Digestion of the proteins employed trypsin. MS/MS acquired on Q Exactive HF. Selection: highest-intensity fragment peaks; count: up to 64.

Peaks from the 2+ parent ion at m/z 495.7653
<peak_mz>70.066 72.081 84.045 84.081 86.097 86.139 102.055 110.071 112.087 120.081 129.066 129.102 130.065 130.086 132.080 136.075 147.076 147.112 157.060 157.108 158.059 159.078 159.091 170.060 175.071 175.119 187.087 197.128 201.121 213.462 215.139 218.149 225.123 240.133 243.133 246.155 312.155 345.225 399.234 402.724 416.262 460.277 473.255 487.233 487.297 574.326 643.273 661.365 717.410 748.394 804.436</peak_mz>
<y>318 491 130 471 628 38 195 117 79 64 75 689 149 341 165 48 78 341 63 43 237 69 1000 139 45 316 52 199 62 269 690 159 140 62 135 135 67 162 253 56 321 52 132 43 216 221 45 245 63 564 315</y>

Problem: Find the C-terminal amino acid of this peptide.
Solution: Arginine, R.

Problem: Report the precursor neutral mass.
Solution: The m/z less the proton mass (1.00728), all multiplied by 2, is 989.516 Da.

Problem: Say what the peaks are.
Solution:
imm. V	72.081
imm. E-H2O	84.045
imm. L/I	86.097
a1+	102.055
imm. R-NH3	112.087
internal-SS-CO	147.076
internal-SS-H2O	157.060
y1-H2O+	157.108
internal-SA	159.078
internal-SS	175.071
y1+	175.119
a2+	215.139
b2-H2O+	225.123
b2+	243.133
y2+	246.155
b3-H2O+	312.155
y3+	345.225
y4-NH3+	399.234
y4+	416.262
y5+	487.297
y6+	574.326
y7+	661.365
y8+	748.394

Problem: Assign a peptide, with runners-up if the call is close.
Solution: ELSSSAAVAR
Est. probability: 99%